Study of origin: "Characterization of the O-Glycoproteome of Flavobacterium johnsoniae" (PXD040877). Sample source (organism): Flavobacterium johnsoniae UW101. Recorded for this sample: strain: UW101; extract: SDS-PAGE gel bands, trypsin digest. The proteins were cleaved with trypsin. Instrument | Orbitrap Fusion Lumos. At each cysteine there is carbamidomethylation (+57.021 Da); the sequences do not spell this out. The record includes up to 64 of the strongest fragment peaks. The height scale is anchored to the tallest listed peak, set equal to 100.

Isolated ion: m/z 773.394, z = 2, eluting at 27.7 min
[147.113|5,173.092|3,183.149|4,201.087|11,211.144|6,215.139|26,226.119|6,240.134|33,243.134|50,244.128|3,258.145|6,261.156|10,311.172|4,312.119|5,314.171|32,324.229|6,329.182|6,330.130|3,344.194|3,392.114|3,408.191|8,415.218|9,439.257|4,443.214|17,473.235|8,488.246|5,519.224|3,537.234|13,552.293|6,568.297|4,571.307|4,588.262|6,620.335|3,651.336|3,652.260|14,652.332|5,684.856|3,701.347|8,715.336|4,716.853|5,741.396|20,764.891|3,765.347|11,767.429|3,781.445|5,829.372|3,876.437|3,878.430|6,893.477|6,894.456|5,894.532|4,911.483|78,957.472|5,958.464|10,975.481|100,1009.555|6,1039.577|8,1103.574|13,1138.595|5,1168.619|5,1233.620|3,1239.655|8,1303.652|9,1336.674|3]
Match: LEAEKPIIDEM[Oxidation]NK (0.99)
Elemental formula: C66H112N16O24S | Backbone bonds with an ion: 12 of 12 | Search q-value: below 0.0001 | Protein: Tetratricopeptide TPR_2 repeat protein (Fjoh_2585, A5FGQ1) | Order taken from the database: none
Fragment matches: {"y1": 147.113, "EA-CO internal": 173.092, "PI-CO internal": 183.149, "EA internal": 201.087, "PI internal": 211.144, "a2": 215.139, "EK-H2O internal": 240.134, "b2": 243.134, "y2-NH3": 244.128, "EK internal": 258.145, "y2": 261.156, "AEK-H2O internal": 311.172, "EAE-H2O internal": 312.119, "b3": 314.171, "PII internal": 324.229, "AEK internal": 329.182, "EAE internal": 330.130, "y3-CH4SO": 344.194, "DEM[Oxidation] internal": 392.114, "y3": 408.191, "a4": 415.218, "b8-NH3^2": 439.257, "b4": 443.214, "y4-CH4SO": 473.235, "y8^2": 488.246, "y4-H2O": 519.224, "y4": 537.234, "y9^2": 552.293, "PIIDE internal": 568.297, "b5": 571.307, "y5-CH4SO": 588.262, "y11-CH4SO^2": 620.335, "b6-NH3": 651.336, "y5": 652.260, "y11^2": 652.332, "y12-CH4SO^2": 684.856, "y6-CH4SO": 701.347, "PIIDEM[Oxidation] internal": 715.336, "y12^2": 716.853, "precursor-CH4SO^2": 741.396, "y6": 765.347, "b7": 781.445, "y7": 878.430, "b8": 894.532, "y8-CH4SO": 911.483, "y8-H2O": 957.472, "y8": 975.481, "b9": 1009.555, "y9-CH4SO": 1039.577, "y9": 1103.574, "b10": 1138.595, "y10-CH4SO": 1168.619, "y11-CH4SO": 1239.655, "y11": 1303.652}